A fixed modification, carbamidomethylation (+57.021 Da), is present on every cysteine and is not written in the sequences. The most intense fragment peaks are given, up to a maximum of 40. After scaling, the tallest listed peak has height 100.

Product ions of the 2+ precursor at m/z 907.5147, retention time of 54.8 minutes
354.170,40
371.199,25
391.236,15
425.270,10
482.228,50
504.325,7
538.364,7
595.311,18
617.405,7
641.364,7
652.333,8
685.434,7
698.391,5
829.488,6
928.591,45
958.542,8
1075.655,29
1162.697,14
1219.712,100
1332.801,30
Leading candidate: (-17.03)-QELQLGSFPTILLFPK, probability 99%
Mods: cyclisation to pyroglutamate on the N-terminus
Calculated monoisotopic mass: 1813.0026 Da
Matched intensity: 86%
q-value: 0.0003
Order not fixed by the main ion series: Q1-L3, P9-I11, F14-K16
Peak annotations:
- 354.17: b3
- 391.24: y3
- 482.23: b4
- 504.33: y4
- 538.36: int PTILL
- 595.31: b5
- 617.41: y5
- 652.33: b6
- 685.43: int PTILLF
- 928.59: y8
- 1075.66: y9
- 1162.70: y10
- 1219.71: y11
- 1332.80: y12

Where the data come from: Biological source: Arabidopsis thaliana. The sample: material: rosette leaf, StrepTactin affinity eluate. The peptides result from digestion with trypsin. Note that the instrument was Q Exactive.